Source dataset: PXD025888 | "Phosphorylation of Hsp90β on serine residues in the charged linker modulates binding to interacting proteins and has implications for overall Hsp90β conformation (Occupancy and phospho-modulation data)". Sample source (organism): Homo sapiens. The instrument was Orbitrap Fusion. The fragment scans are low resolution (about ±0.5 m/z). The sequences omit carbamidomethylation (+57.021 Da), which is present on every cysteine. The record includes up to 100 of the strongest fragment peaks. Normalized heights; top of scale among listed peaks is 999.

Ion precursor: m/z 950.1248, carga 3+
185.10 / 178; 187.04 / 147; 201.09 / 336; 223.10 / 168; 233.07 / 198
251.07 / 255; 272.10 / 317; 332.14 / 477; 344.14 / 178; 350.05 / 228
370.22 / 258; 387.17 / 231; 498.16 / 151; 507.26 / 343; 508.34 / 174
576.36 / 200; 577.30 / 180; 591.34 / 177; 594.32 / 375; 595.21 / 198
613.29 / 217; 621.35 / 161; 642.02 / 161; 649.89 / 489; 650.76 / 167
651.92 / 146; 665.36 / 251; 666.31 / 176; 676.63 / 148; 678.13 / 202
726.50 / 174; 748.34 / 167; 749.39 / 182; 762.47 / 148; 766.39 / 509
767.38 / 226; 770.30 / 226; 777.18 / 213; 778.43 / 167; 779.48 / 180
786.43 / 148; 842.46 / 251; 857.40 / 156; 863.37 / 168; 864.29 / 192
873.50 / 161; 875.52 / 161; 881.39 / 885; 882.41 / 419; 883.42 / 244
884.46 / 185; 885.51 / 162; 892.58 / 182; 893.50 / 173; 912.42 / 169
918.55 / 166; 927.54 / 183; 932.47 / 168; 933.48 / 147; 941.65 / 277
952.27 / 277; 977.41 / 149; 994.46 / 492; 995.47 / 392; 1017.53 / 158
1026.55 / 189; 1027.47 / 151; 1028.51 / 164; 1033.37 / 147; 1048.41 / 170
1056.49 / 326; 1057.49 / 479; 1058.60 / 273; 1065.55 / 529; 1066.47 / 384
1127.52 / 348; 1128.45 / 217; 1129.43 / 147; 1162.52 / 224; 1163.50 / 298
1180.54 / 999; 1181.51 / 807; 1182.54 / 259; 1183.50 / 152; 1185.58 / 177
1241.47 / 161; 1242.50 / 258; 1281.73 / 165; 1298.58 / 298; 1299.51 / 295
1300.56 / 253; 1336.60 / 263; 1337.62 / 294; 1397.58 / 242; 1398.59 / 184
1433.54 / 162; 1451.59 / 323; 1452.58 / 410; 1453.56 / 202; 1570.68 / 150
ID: YSVLQQHAEANGVDGVDALDTASHTNK[+8.0142]
Confidence: 99%
Theoretical neutral mass: 2847.3515 Da
Backbone bonds with an ion: 19 of 26
Precursor neutral mass: 2847.353 Da
Order taken from the database: Y1-S2, L4-Q5, Q6-A8, G15-V16, T25-K27
Assignments:
ion	m/z
a2	223.10
b2-H2O	233.07
b2	251.07
b3-H2O	332.14
b3	350.05
y3	370.22
y4	507.26
b5	591.34
y5	594.32
b11²⁺	621.35
b12²⁺	649.89
y6	665.36
y14²⁺	726.50
y7-NH3	749.39
y7	766.39
y7 13C	767.38
y8-H2O	863.37
y8	881.39
y8 13C	882.41
b17²⁺	892.58
b8	927.54
y9-NH3	977.41
y9	994.46
y9 13C	995.47
a9	1028.51
b9	1056.49
y10	1065.55
y10 13C	1066.47
b10	1127.52
b10 13C	1128.45
y11-H2O or b23-H2O²⁺	1162.52
y11-NH3	1163.50
y11	1180.54
y11 13C	1181.51
b11	1241.47
b25-H2O²⁺	1281.73
b12	1298.58
b12 13C	1299.51
y13	1336.60
b13	1397.58
b13 13C	1398.59
y14	1451.59